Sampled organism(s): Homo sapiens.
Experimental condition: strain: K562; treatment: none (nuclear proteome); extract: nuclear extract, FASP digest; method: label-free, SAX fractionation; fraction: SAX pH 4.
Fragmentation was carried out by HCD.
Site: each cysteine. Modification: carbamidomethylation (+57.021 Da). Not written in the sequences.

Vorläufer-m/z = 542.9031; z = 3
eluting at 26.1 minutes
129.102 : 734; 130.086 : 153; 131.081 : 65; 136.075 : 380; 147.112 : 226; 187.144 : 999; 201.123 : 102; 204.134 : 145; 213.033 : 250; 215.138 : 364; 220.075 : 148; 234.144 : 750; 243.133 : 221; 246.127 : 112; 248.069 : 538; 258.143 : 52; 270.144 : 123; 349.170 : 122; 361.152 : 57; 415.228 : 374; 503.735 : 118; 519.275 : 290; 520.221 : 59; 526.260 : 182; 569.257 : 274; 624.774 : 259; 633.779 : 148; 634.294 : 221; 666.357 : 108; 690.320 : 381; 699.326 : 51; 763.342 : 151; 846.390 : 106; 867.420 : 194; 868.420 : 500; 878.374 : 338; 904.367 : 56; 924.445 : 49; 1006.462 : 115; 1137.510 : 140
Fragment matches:
147.112 → y1
234.144 → y2
349.170 → y3
519.275 → y5
634.294 → y6
763.342 → y7
878.374 → y8
1006.462 → y9
503.735 → y9++
1137.510 → y10
569.257 → y10++
633.779 → y11++
690.320 → y12++
248.069 → b2
361.152 → b3
129.102 → y1-H2O
130.086 → y1-NH3
624.774 → y11-H2O++
220.075 → a2
215.138 → internal LE-CO
243.133 → internal LE
Top candidate: SCLEMKDEDGLDSK
Posterior probability: 0.99
Chemical formula: C64H107N17O28S2
Monoisotopic mass: 1625.6913 Da
Precursor mass error: -2.3 ppm
Backbone bonds with an ion: 11 of 13
Protein match: PHD finger protein 3 (PHF3, Q92576)
Position in protein: 224-237
Taxon: Homo sapiens
Order not fixed by the main ion series: S1-C2, G10-L11